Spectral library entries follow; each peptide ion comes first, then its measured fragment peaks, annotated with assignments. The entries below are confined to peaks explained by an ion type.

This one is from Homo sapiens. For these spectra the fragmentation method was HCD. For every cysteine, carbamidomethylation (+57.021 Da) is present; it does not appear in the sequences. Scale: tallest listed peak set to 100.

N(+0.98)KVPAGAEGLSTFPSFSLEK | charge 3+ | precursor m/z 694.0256
120.081 34 [immonium F]
129.103 17 [y1-H2O]
130.087 3 [y1-NH3]
147.114 4 [y1]
169.097 7 [internal-PA]
185.093 3 [internal-PS]
226.119 20 [b2-H2O]
244.130 8 [b2]
258.145 4 [y2-H2O]
297.156 3 [internal-PAGA]
325.188 5 [b3-H2O]
343.198 19 [b3]
404.217 21 [y7++]
426.197 7 [internal-PAGAE]
476.274 6 [y4]
483.219 5 [internal-PAGAEG]
623.339 7 [y5]
639.343 5 [b7]
710.365 8 [y6]
807.425 100 [y7]
825.413 20 [b9]
954.495 17 [y8]
Confidence: high, 99%

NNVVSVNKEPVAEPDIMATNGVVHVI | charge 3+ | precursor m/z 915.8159
110.072 47 [immonium H]
185.093 9 [internal-PD-CO]
197.129 8 [internal-PV]
212.066 17 [b2-NH3]
213.087 51 [internal-PD]
229.093 100 [b2]
237.135 24 [internal-VH]
243.146 8 [internal-NK]
300.167 9 [a3]
326.170 36 [internal-EPV]
328.162 91 [b3]
336.204 7 [internal-VVH]
368.230 34 [y3]
397.207 9 [internal-EPVA]
427.229 18 [b4]
467.296 9 [y4]
496.253 16 [b5-H2O]
514.263 7 [b5]
623.394 6 [y6]
737.427 8 [y7]
838.472 17 [y8]
853.451 9 [b16++]
909.503 35 [y9]
954.493 21 [b18++]
984.515 31 [b9]
1040.553 26 [y10]
1153.642 8 [y11]
1234.628 7 [b12-NH3]
1365.735 41 [y13]
1380.708 25 [b13]
1761.911 9 [y17]
Confidence: high, 99%